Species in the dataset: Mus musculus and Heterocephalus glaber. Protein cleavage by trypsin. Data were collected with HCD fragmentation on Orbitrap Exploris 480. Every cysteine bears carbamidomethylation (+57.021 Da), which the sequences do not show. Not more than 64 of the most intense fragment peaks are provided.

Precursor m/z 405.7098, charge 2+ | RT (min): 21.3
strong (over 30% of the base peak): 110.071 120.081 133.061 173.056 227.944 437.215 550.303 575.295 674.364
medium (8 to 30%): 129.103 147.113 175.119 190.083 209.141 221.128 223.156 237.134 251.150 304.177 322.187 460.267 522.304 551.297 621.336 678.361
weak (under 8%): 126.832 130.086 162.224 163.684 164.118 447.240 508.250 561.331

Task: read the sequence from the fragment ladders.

A neutral mass of 809.405 Da follows from the precursor at m/z 405.7098 with charge 2+.

b ions read from the N-terminal end; the starting point is a proton (1.007):
b2 251.150: +250.143 = maybe H + L/I; order not shown
b3 322.187: +71.037 = A
b4 437.215: +115.028 = D
b5 550.303: +113.088 = L/I
b6 621.336: +71.033 = A
b7 678.361: +57.025 = G
Step from the last b ion to MH+ less water: 114.04 = N

Putting the steps together: <250.143>ADLAGN. This is not a full sequence. Leu and Ile weigh the same, so both are written L.

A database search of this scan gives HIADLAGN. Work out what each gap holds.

- HI: calculated 250.143, observed 250.143
The peptide's calculated mass is 809.403 Da.

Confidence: confident
Peak labels: 110.07 is Imm-H | 133.06 is y1 | 173.06 is y2-NH3 | 190.08 is y2 | 223.16 is a2 | 251.15 is b2 | 304.18 is b3-H2O | 322.19 is b3 | 437.22 is b4 | 522.30 is a5 | 550.30 is b5 | 621.34 is b6 | 678.36 is b7